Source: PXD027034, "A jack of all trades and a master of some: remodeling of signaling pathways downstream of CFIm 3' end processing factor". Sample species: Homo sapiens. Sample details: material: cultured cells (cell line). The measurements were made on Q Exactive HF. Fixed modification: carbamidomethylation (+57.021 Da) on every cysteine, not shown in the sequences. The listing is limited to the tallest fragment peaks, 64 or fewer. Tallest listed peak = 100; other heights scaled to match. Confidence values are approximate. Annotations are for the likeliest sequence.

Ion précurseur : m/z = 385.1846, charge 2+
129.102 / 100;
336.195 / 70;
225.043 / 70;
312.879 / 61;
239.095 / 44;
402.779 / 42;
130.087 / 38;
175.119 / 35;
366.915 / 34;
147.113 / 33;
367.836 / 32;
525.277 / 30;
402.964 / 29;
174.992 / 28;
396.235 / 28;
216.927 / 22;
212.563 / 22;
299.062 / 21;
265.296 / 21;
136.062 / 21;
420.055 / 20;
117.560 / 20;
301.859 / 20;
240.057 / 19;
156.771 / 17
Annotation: none made
First choice: no reliable match